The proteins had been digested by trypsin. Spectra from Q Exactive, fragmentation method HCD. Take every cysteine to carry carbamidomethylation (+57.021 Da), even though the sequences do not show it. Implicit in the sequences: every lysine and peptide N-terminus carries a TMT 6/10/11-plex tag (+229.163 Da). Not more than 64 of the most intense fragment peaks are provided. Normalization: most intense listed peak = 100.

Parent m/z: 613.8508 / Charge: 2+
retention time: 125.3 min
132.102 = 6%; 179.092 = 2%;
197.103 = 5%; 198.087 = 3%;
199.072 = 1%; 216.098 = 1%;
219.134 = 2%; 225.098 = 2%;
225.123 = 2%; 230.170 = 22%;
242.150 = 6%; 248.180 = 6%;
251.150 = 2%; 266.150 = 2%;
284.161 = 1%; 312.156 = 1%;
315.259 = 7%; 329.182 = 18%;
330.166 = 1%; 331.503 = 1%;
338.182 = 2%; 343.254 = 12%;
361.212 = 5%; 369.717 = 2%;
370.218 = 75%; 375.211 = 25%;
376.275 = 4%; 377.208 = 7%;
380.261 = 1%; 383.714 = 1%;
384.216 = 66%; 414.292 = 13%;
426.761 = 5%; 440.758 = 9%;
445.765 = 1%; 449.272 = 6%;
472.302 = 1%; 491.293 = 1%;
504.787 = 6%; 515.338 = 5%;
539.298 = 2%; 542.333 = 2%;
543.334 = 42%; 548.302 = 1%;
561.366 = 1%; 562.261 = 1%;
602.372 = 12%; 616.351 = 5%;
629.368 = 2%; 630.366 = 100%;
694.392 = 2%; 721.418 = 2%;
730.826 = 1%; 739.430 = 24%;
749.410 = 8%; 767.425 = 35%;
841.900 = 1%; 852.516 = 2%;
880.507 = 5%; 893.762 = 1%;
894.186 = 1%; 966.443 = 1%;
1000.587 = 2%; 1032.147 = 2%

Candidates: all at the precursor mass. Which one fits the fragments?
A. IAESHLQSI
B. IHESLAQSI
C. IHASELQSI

Option A.

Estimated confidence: confident
Assignments: 132.102: y1 | 219.134: y2 | 343.254: b1 | 414.292: b2 | 543.334: b3 | 630.366: b4 | 767.425: b5 | 384.216: b5^2 | 880.507: b6 | 440.758: b6^2 | 504.787: b7^2 | 548.302: b8^2 | 329.182: y3-18 | 330.166: y3-17 | 749.410: b5-18 | 375.211: b5-18^2 | 539.298: b8-18^2 | 315.259: a1 | 515.338: a3 | 602.372: a4 | 739.430: a5 | 852.516: a6 | 197.103: internal SH-28 | 198.087: internal QS-18 | 216.098: internal QS | 225.098: internal SH | 242.150: internal LQ | 251.150: internal HL | 338.182: internal SHL | 230.170: tag ion